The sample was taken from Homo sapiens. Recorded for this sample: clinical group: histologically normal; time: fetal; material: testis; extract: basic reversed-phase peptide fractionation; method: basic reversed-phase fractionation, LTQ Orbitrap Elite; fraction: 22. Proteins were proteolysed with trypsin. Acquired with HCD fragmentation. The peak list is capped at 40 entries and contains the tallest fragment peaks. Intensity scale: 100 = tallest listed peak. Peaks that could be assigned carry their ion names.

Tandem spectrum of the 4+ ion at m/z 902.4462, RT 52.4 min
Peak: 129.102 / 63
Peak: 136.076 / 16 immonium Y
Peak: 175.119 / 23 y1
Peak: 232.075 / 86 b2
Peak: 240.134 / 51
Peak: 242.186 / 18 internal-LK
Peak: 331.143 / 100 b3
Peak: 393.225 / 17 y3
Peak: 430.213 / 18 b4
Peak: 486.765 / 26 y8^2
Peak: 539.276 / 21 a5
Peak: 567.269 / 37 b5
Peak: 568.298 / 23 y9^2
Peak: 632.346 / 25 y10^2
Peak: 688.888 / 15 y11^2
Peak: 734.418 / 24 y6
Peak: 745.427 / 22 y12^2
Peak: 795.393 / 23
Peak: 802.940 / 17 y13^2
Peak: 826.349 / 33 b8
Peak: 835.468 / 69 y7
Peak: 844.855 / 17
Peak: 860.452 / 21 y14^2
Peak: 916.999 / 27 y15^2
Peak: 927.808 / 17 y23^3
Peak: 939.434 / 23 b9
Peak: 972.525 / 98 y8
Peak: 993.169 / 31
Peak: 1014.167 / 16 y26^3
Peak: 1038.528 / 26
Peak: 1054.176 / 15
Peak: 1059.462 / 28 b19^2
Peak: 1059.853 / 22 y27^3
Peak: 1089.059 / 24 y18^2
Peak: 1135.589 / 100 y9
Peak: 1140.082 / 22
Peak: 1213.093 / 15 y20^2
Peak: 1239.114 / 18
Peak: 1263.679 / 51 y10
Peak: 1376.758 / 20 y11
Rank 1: AC[Carbamidomethyl]VVHGSDLKDM[Oxidation]TSEQLDDILKYHTEIVFAR (confidence 99%)
Molecular formula: C156H248N42O52S2
Bond coverage: 20 of 30
From protein: Sodium/potassium-transporting ATPase subunit alpha-1 (ATP1A1, P05023)
Protein positions: 662-692
Taxon: Homo sapiens
Measured neutral mass: 3605.756 Da
Stretches of unproven order: A1-C2, G6-D8, K10-D11, M12-T13, S14-Q16, E26-V28, F29-A30